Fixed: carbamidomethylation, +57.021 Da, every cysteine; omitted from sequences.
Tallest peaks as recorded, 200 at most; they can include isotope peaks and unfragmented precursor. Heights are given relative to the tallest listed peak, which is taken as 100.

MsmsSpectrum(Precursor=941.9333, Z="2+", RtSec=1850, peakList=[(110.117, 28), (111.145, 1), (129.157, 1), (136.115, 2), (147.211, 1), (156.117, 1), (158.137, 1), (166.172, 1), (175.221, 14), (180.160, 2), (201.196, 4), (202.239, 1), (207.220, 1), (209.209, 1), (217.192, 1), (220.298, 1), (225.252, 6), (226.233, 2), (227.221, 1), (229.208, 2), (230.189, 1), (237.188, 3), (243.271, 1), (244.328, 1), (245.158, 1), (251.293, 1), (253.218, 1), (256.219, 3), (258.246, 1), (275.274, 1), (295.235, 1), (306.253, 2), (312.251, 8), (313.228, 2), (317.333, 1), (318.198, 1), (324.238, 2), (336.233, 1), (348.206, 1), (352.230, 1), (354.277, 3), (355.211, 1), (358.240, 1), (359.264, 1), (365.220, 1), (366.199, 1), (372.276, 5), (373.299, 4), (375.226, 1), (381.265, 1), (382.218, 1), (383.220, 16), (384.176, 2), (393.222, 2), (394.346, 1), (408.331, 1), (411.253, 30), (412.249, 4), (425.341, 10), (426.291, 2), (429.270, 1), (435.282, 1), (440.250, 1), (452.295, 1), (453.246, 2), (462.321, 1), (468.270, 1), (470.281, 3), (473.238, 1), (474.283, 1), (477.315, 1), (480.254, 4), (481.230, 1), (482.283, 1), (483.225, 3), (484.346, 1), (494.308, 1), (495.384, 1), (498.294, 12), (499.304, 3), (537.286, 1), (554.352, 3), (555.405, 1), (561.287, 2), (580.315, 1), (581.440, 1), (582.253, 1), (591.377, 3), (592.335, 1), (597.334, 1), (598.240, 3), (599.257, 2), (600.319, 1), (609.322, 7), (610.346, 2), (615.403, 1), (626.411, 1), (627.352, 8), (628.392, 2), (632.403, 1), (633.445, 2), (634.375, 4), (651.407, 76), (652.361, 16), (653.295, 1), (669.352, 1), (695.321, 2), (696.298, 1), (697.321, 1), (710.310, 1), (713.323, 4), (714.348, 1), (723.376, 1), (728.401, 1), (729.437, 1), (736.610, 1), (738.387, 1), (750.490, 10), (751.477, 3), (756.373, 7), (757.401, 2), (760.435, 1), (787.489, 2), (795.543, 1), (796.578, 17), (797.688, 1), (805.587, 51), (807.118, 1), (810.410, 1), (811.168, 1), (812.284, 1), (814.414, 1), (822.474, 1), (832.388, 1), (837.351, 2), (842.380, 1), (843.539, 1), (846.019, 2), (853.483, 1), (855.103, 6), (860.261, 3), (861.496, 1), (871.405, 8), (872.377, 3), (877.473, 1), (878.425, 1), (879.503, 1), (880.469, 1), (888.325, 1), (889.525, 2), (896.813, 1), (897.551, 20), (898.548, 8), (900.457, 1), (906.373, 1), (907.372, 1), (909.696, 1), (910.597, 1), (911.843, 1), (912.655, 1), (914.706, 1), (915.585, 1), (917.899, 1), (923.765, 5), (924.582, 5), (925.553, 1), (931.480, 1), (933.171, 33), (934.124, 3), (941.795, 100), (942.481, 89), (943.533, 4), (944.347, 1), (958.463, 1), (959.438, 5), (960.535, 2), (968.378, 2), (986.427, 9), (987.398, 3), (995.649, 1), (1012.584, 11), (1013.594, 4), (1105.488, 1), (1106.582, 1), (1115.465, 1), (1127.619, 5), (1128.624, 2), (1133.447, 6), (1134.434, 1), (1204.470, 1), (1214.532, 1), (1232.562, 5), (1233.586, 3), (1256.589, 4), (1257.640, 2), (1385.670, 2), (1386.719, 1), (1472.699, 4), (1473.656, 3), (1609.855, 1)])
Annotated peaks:
537.286  y4-NH3
880.469  y7-NH3
968.378  b9-H2O
1133.447  b10
1256.589  y10
ID: SSVHSEEDDFVPELHR
Confidence: toss-up, 60%
Alternative assignments: none in contention
Neutral mass: 1881.852 Da

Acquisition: The sample: run type: standard. The technique used to fragment the peptides was HCD. The sample consists of synthetic peptides.